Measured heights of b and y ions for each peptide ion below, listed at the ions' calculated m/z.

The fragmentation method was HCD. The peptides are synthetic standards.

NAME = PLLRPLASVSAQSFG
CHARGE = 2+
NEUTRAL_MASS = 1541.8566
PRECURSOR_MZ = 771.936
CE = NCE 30
m/z,RA,Ion
211.144,0.260,b2
223.108,0.580,y2
310.140,0.250,y3
424.771,0.230,b8++
438.198,0.130,y4
474.305,0.170,b9++
480.329,0.330,b4
517.821,0.680,b10++
553.340,0.190,b11++
617.369,0.440,b12++
660.885,0.520,b13++
690.466,0.140,b6
761.503,0.330,b7
848.535,0.430,b8
947.604,1.000,b9
1034.636,0.510,b10
1105.673,0.960,b11
1233.731,0.680,b12
1320.763,0.310,b13

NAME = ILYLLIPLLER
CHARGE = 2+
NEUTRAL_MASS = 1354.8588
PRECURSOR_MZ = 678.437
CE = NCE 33
m/z,RA,Ion
175.119,0.120,y1
227.175,0.600,b2
304.162,0.020,y2
314.195,0.020,y5++
390.239,0.650,b3
417.246,0.020,y3
503.323,0.250,b4
530.330,0.020,y4
616.407,0.070,b5
627.382,1.000,y5
740.466,0.560,y6
853.551,0.670,y7
966.635,0.360,y8
1129.698,0.500,y9
1242.782,0.040,y10

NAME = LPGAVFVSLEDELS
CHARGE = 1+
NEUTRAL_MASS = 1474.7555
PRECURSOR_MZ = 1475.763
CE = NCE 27
m/z,RA,Ion
211.144,0.020,b2
268.166,0.010,b3
339.203,0.120,b4
438.271,0.360,b5
585.340,0.560,b6
592.246,0.010,y5
684.408,1.000,b7
705.330,0.030,y6
771.440,0.320,b8
792.362,0.040,y7
884.524,0.250,b9
891.431,0.050,y8
1013.567,0.330,b10
1038.499,0.090,y9
1128.594,0.380,b11
1257.636,0.600,b12
1265.626,0.020,y12
1362.679,0.120,y13
1370.720,0.300,b13

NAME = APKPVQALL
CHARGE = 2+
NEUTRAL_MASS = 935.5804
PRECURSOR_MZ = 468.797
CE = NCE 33
m/z,RA,Ion
132.102,0.240,y1
169.097,0.060,b2
245.186,0.180,y2
297.192,0.200,b3
311.190,0.270,b6++
346.708,0.180,b7++
493.313,0.090,b5
621.372,0.310,b6
640.403,0.010,y6
692.409,1.000,b7
768.498,0.030,y7
805.493,0.150,b8
865.551,0.010,y8

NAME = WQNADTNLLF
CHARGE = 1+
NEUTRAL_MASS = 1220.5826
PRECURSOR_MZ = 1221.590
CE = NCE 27
m/z,RA,Ion
315.145,0.420,b2
429.188,0.360,b3
500.225,0.300,b4
615.252,0.380,b5
716.300,0.260,b6
830.343,0.280,b7
907.452,0.100,y8
943.427,1.000,b8
1035.510,0.030,y9
1056.511,0.470,b9